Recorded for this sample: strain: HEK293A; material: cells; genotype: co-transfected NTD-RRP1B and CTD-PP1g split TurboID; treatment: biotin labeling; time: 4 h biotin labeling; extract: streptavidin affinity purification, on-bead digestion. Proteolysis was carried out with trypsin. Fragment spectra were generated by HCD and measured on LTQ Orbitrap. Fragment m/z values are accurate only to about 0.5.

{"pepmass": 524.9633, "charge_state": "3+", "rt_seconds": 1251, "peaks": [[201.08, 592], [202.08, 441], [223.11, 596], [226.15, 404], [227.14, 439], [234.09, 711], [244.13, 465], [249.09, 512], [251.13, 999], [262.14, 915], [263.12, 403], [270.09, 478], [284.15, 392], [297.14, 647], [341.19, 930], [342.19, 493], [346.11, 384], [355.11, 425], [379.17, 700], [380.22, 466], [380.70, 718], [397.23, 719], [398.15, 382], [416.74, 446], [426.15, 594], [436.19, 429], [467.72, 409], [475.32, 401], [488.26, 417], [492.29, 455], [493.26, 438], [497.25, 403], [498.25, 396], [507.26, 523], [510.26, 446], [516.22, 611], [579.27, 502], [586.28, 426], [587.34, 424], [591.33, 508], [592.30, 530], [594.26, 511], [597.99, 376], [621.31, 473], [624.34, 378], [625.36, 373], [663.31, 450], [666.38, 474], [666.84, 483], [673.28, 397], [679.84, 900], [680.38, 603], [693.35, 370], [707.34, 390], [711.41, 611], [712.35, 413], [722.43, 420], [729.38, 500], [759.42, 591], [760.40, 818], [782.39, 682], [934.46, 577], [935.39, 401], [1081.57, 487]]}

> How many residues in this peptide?
Number of residues: 13.

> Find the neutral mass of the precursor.
It comes to 1571.868 Da, via (m/z − 1.00728) × 3.

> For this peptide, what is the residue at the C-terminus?
That is lysine (K).

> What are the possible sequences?
LQHLLEKSNIYSK (high, 99%)

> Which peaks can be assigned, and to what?
- 397.23: y3
- 234.09: y2
- 379.17: b3
- 711.41: y6
- 1081.57: y9
- 666.84: y11^2
- 492.29: b4
- 510.26: y4
- 475.32: b8^2
- 624.34: y5
- 597.99: y10^2